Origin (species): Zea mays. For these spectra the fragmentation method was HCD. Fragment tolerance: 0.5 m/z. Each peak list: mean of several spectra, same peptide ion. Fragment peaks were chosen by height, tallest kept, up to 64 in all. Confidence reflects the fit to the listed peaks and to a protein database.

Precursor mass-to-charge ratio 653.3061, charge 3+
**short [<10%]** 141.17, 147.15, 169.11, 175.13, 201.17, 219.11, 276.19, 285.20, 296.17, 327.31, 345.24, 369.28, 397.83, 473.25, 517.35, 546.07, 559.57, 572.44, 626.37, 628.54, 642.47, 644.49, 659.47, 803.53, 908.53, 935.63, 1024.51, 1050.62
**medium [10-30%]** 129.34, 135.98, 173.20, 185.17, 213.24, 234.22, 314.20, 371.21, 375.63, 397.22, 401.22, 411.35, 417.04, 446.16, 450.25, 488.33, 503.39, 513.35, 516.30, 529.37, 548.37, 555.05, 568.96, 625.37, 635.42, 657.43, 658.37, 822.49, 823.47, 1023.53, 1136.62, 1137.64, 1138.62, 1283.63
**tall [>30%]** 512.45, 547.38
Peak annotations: 147.15 [y_1 +K]; 234.22 [y_2 +S]; 450.25 [y_4 +SE]; 547.38 [y_5 +P]; 822.49 [y_7 +FQ]; 935.63 [y_8 +L]; 1050.62 [y_9 +D]; 1137.64 [y_10 +S]; 369.28 [b_4]; 185.17 [b_4^2]; 516.30 [b_5 +F]; 327.31 [b_6^2 +H]; 411.35 [b_8^2 +PA]; 908.53 [b_9 +S]; 1023.53 [b_10 +D]; 512.45 [b_10^2]; 1136.62 [b_11 +L]; 568.96 [b_11^2]; 1283.63 [b_12 +F]; 642.47 [b_12^2]; 345.24 [y_3-18]; 529.37 [y_5-18]; 657.43 [y_6-18]; 658.37 [y_6-17]; 644.49 [y_12-18^2]; 635.42 [b_6-18]; 803.53 [b_8-18]; 503.39 [b_10-18^2]; 488.33 [a_5]; 625.37 [a_6]; 517.35 [b_5+i]; 548.37 [y_5+i]; 659.47 [y_6-17+i]; 823.47 [y_7+i]; 1024.51 [b_10+i]; 1138.62 [y_10+i]
Ranked matches:
* SGSHFHPASDLFQPSESK [99%]
Matched intensity: 69% | Backbone bonds with an ion: 12 of 17